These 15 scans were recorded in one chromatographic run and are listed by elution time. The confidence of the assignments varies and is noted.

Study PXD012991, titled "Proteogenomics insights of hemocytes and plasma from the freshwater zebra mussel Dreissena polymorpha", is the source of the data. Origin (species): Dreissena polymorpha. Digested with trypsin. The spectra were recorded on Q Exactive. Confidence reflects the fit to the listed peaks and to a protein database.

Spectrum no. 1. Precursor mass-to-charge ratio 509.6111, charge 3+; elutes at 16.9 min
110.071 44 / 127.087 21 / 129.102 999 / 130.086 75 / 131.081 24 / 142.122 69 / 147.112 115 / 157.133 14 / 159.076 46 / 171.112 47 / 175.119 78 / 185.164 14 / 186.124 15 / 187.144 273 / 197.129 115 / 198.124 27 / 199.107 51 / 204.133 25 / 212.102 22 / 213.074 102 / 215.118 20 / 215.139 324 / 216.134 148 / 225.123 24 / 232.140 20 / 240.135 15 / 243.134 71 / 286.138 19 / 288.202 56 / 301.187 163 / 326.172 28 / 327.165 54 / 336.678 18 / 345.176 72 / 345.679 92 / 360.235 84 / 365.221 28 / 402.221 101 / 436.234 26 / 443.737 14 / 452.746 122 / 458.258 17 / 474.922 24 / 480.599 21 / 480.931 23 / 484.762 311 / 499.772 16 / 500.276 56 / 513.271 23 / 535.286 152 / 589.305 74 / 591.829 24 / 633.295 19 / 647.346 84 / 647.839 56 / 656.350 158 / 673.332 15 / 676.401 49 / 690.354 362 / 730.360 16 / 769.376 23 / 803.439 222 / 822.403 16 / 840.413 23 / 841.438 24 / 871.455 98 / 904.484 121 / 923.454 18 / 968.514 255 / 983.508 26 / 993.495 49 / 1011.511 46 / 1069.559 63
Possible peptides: no confident match

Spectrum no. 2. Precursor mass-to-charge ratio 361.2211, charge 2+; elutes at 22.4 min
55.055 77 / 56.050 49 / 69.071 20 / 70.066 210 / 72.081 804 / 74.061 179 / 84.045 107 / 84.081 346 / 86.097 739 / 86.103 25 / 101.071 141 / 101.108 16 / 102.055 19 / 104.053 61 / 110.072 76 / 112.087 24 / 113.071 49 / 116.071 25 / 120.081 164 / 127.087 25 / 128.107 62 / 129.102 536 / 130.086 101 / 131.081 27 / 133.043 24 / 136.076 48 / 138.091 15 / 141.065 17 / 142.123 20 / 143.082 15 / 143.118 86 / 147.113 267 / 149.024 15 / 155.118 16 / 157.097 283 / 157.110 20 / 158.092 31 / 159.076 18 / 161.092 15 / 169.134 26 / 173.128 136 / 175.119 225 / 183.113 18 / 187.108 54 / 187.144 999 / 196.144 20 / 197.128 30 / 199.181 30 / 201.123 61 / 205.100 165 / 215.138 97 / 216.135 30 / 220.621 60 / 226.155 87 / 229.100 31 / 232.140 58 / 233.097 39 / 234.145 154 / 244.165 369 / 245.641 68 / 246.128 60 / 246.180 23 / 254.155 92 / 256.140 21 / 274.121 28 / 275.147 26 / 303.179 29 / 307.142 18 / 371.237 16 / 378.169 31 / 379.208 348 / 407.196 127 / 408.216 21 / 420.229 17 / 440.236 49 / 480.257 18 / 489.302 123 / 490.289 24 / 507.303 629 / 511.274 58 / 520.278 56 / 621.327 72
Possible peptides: unknown

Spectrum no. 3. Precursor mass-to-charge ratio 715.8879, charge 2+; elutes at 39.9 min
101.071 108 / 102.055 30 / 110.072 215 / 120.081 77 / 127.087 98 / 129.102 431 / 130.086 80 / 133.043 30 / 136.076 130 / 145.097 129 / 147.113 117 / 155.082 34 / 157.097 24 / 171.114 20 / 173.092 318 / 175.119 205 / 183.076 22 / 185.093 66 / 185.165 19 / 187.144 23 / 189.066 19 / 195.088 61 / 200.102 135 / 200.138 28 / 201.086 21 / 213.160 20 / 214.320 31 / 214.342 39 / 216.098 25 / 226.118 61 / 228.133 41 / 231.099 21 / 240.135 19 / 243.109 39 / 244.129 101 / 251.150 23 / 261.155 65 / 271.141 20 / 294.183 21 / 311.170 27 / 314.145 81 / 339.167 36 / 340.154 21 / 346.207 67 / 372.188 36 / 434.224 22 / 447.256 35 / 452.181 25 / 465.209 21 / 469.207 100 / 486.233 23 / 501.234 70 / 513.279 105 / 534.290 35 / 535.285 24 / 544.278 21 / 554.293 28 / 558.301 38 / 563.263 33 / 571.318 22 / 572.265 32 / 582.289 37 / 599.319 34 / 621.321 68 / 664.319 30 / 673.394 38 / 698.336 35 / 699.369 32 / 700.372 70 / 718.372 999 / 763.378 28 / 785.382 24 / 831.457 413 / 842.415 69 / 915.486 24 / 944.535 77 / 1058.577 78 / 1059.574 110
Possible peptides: no reliable match

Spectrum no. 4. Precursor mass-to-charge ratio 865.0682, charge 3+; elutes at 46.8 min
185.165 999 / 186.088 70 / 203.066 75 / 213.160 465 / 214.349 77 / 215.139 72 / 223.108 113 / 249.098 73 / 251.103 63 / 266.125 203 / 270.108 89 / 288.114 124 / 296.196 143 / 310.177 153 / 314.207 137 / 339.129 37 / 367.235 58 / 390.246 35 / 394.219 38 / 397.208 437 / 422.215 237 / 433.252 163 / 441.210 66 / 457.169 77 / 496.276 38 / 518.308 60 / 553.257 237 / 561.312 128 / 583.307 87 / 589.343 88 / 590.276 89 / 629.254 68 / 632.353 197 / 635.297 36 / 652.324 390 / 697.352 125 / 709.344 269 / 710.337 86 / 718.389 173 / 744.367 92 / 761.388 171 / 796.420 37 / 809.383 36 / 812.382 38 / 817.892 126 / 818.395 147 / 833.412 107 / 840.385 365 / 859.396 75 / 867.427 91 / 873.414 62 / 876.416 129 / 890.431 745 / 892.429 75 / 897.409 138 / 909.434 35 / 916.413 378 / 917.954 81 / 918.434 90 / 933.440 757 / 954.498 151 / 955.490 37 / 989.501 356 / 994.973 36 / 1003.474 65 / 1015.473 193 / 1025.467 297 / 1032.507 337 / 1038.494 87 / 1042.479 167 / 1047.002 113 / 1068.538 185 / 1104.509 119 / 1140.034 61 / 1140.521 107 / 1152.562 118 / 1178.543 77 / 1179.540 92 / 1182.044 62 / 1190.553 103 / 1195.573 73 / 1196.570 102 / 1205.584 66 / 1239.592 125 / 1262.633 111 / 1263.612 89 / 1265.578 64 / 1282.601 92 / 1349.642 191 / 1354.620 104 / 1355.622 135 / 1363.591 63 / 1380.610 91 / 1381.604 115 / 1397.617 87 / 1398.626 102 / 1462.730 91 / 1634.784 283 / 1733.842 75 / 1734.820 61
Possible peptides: none found
Some peaks fit a peptide that may have been co-isolated: VITADSGNTVGDLSGHNGTVNSVSYK [z=3] - b2 213.16, y2 310.18, b3 314.21, y3 397.21, y4 496.28, y5 583.31, y6 697.35, y7 796.42, y10 1068.54, y11 1205.58, y13 1349.64, y14 1462.73, y16 1634.78, y17 1733.84

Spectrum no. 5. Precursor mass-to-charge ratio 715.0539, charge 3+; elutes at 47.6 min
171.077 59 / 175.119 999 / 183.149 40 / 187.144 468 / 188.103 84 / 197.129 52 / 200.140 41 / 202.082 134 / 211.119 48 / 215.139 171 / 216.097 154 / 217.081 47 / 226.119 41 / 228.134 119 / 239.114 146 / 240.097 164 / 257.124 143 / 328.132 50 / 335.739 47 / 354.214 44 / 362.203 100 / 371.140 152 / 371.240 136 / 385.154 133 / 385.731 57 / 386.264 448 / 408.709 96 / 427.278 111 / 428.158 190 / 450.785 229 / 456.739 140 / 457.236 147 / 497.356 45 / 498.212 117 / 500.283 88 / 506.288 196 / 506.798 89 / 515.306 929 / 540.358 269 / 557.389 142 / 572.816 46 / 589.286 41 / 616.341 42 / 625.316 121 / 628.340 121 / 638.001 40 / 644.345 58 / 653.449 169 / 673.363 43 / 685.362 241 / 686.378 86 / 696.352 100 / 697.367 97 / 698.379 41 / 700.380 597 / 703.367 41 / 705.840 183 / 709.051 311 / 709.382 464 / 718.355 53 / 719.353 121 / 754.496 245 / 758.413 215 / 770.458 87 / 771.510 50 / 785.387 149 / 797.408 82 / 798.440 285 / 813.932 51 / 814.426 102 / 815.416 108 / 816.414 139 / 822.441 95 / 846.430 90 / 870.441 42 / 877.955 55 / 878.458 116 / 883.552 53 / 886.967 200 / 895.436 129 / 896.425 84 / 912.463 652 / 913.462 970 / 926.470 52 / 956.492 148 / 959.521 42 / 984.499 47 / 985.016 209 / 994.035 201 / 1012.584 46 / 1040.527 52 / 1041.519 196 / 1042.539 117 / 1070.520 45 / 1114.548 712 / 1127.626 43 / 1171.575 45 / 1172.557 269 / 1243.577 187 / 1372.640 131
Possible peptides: no peptide assigned

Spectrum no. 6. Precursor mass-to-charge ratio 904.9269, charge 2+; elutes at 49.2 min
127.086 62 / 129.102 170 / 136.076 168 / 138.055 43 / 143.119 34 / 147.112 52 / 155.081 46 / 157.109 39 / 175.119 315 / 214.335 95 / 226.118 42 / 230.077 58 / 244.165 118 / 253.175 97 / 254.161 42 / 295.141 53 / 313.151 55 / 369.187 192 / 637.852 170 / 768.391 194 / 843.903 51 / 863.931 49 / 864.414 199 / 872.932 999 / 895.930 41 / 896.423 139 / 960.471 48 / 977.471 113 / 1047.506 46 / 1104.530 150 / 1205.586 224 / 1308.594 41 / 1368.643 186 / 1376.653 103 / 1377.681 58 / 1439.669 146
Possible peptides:
* GPSQAYTGSGYSITTYR | 0.99
Interpreted peaks:
127.09 a2
136.08 Imm-Y
155.08 b2
157.11 y1-H2O
175.12 y1
295.14 internal PSQ-H2O
313.15 internal PSQ
895.93 precursor-H2O 2+
896.42 precursor-NH3 2+
960.47 y8
1047.51 y9
1104.53 y10
1205.59 y11
1368.64 y12
1439.67 y13

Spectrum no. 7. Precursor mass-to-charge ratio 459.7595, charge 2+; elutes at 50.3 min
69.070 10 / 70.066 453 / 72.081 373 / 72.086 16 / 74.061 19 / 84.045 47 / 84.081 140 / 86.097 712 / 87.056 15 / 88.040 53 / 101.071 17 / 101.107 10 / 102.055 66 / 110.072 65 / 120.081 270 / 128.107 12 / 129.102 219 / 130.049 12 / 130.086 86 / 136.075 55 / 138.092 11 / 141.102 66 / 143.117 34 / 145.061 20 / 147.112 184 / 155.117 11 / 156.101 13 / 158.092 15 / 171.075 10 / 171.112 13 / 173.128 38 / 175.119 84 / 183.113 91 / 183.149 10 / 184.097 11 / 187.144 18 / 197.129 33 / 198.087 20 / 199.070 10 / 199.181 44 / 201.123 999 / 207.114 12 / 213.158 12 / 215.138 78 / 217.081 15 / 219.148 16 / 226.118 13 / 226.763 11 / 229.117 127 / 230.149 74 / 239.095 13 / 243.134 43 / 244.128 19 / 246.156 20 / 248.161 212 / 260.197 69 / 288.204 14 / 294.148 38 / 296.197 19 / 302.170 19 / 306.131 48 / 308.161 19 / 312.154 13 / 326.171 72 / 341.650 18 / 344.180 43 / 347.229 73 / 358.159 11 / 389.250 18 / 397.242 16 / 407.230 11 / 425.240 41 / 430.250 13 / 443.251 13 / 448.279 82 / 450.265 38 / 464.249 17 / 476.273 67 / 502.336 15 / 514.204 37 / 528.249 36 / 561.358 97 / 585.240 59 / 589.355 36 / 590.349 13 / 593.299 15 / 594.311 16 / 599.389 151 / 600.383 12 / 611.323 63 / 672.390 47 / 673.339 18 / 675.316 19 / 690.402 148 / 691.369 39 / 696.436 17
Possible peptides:
* DLELTVTK | 0.90
Interpreted peaks:
72.08 Imm-V
74.06 Imm-T
84.05 Imm-E-H2O
84.08 Imm-K-NH3
86.10 Imm-L/I
88.04 a1
101.11 Imm-K
102.06 Imm-E
129.10 y1-H2O
130.09 y1-NH3
147.11 y1
187.14 internal LT-CO
197.13 internal LT-H2O
201.12 a2
215.14 internal LT
229.12 b2
230.15 y2-H2O
243.13 internal LE
248.16 y2
302.17 internal TVT
326.17 internal ELT-H2O
344.18 internal ELT
347.23 y3
358.16 b3
443.25 internal ELTV
448.28 y4
561.36 y5
672.39 y6-H2O
690.40 y6

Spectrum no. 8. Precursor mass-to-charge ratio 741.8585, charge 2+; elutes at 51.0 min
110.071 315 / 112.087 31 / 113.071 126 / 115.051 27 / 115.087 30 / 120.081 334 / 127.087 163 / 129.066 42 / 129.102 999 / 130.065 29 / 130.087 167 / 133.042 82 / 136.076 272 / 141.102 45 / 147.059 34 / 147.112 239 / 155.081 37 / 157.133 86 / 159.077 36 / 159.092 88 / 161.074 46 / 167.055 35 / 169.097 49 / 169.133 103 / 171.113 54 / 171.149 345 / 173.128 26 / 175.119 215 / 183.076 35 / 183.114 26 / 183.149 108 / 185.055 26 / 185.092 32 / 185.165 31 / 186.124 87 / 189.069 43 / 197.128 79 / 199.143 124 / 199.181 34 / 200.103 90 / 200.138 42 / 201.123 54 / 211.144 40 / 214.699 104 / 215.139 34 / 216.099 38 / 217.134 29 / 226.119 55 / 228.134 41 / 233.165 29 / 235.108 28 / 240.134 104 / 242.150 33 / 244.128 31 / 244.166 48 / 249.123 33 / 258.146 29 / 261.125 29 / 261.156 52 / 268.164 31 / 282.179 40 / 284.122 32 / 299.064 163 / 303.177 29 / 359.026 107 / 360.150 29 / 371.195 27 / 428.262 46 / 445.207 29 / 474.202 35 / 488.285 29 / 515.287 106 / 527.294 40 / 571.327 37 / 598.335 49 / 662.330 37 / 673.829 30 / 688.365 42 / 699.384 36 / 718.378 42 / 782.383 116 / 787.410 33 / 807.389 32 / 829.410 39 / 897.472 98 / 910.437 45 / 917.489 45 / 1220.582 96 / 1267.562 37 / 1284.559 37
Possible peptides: no reliable match

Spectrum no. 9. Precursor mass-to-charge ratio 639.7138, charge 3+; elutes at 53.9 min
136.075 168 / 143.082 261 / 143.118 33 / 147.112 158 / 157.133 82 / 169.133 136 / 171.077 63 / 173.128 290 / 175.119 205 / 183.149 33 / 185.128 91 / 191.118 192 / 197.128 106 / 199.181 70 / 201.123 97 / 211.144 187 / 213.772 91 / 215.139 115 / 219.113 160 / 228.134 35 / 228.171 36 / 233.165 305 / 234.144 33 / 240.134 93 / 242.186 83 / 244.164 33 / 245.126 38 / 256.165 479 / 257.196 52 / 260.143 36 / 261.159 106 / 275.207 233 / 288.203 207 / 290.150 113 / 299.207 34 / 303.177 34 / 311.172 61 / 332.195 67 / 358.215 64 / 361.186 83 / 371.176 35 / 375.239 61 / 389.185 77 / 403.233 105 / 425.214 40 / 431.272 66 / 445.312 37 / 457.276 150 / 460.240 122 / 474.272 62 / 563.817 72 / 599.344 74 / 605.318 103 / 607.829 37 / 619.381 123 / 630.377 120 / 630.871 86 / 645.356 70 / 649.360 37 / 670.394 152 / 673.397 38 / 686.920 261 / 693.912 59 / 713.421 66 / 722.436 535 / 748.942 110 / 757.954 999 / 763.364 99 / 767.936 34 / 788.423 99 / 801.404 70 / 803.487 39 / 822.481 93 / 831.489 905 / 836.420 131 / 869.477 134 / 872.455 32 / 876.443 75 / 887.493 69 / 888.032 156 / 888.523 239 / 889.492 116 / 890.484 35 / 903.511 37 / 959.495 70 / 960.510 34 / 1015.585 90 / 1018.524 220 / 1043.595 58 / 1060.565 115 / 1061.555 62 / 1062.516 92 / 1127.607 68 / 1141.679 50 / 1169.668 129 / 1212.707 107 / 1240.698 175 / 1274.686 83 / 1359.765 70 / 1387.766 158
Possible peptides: no reliable match

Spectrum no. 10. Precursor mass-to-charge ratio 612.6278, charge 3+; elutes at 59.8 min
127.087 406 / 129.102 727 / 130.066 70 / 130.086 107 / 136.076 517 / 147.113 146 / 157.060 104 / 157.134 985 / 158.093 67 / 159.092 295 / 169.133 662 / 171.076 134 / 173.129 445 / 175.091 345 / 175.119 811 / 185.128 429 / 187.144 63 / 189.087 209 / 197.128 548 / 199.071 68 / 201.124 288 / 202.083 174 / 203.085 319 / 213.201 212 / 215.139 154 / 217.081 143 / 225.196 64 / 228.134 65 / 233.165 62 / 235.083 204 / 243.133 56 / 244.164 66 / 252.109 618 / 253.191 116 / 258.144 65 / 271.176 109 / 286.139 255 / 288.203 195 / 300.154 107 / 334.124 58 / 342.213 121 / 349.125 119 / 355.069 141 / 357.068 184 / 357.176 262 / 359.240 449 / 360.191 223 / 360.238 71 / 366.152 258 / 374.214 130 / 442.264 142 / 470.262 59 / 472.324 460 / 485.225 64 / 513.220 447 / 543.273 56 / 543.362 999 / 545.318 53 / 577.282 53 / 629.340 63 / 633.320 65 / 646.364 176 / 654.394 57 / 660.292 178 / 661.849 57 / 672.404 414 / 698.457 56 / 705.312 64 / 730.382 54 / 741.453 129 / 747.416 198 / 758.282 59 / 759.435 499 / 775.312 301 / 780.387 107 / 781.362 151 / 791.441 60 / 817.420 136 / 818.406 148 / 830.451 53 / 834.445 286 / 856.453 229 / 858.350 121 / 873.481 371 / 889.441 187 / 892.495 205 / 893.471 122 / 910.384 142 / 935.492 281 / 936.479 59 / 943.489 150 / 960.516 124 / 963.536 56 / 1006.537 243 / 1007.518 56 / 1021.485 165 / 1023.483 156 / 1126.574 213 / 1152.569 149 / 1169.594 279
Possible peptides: unknown

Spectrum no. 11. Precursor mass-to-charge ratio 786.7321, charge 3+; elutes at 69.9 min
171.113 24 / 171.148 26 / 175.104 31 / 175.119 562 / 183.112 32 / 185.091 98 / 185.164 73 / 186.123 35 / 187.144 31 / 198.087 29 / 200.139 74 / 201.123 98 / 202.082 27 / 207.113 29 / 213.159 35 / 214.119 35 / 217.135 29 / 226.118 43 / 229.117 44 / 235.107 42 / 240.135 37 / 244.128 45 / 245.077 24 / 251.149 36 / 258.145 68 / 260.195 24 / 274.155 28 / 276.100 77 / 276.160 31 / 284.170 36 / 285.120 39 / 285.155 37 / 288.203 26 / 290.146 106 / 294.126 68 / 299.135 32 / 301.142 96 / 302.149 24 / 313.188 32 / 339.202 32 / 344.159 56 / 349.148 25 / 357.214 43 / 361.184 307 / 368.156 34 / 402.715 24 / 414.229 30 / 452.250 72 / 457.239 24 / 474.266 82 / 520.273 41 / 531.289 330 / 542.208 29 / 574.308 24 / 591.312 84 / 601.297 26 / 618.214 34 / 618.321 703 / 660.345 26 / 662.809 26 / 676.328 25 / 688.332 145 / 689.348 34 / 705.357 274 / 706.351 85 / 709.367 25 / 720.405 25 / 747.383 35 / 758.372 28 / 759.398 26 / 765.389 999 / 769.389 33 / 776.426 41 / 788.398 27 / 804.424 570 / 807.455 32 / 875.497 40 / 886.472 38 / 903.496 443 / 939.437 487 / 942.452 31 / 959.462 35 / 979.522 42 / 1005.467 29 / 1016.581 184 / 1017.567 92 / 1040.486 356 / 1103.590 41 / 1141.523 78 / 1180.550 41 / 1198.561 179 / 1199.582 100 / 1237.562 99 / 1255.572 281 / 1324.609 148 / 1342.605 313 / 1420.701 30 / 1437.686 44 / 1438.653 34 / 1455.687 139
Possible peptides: unidentified

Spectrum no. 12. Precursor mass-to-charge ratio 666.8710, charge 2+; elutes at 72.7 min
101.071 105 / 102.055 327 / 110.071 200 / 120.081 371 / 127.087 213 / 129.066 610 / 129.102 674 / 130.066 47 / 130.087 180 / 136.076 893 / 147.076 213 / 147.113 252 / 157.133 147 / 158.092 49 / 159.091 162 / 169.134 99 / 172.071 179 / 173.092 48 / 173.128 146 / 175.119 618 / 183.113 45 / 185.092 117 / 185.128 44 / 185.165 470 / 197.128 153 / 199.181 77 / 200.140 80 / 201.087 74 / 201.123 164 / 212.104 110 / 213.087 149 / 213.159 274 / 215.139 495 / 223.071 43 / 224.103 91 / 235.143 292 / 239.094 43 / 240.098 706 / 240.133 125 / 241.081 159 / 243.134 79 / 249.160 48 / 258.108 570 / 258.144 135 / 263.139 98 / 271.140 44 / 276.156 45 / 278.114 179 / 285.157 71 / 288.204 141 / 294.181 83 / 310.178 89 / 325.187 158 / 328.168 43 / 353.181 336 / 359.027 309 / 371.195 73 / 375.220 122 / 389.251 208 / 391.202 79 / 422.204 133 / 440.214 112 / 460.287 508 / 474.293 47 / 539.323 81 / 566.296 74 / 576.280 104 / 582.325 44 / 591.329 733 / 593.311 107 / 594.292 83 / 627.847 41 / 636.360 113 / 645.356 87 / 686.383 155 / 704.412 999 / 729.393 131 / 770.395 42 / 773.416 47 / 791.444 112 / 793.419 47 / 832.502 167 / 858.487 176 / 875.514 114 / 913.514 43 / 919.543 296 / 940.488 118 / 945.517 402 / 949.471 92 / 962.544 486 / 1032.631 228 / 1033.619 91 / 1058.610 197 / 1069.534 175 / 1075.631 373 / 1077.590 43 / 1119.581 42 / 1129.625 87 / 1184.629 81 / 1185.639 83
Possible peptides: none found

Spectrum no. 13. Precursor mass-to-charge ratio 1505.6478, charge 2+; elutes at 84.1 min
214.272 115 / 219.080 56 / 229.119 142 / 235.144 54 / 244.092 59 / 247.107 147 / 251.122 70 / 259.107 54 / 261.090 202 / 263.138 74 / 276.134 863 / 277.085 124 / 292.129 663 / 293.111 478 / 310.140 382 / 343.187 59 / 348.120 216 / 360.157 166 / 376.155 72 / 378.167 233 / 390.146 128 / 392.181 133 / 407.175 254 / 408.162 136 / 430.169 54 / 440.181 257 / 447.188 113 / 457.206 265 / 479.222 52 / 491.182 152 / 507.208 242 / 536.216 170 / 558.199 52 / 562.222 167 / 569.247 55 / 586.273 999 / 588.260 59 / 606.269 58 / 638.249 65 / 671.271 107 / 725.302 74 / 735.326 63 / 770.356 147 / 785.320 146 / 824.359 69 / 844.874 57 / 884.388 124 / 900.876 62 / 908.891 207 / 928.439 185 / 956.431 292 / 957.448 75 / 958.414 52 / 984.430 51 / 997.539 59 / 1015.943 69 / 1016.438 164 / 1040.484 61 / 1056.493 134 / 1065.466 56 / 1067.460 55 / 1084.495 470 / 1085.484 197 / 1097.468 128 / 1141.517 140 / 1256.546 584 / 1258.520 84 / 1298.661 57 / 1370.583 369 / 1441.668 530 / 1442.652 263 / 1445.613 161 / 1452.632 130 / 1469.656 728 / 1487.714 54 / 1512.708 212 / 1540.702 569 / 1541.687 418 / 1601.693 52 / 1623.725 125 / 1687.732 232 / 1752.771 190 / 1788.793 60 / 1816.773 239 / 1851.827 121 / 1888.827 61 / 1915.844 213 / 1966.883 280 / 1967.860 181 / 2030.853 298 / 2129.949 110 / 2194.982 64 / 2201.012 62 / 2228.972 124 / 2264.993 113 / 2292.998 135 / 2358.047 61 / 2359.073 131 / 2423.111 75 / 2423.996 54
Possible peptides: not identified

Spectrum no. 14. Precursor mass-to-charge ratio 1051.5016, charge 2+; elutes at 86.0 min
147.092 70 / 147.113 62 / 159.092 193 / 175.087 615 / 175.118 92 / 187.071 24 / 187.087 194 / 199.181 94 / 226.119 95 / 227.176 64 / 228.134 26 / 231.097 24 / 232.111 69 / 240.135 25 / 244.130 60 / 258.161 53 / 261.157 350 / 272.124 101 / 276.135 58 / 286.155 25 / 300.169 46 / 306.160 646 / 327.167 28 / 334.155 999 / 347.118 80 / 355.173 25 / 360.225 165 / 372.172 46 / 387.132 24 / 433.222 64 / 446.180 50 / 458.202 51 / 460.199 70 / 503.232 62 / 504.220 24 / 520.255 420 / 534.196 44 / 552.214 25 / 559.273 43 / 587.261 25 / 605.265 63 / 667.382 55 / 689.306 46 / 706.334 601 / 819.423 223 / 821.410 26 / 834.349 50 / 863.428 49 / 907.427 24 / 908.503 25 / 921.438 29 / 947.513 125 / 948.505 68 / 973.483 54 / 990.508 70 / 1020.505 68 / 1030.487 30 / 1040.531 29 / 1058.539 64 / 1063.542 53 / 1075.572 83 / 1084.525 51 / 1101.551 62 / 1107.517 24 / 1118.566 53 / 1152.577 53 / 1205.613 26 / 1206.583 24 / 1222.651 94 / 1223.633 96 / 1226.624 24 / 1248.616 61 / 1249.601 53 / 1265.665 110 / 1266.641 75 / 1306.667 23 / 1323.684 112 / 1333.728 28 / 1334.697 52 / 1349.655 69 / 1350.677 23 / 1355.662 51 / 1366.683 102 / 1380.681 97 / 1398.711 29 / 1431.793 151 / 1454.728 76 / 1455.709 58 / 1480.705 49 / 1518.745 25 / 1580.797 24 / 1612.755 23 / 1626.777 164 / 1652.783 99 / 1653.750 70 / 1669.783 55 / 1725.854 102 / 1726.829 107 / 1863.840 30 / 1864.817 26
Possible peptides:
* NIM[+15.9949]M[+15.9949]TVDLEDVTC[+57.0215]IFLR | 0.40
* other | 0.60
Interpreted peaks:
175.12 y1
228.13 b2
908.50 y7
1152.58 y9
1248.62 y10-NH3
1265.67 y10
1380.68 y11
1580.80 y13

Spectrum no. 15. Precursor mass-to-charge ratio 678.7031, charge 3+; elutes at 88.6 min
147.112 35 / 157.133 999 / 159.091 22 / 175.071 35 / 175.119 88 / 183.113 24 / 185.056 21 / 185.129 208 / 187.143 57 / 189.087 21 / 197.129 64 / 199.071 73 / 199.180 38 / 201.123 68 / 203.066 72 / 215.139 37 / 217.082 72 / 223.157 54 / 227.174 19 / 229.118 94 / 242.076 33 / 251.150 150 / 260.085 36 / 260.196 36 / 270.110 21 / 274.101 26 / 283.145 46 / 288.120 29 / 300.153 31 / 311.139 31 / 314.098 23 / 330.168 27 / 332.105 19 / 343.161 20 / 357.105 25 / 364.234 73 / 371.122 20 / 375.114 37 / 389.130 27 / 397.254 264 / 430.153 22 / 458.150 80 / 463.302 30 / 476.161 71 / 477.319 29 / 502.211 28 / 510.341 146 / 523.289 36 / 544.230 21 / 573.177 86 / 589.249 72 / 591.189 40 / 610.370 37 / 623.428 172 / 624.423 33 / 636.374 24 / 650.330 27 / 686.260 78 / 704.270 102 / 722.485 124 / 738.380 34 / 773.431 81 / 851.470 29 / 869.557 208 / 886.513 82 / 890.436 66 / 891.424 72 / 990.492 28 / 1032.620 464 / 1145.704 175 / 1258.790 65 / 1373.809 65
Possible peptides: no peptide assigned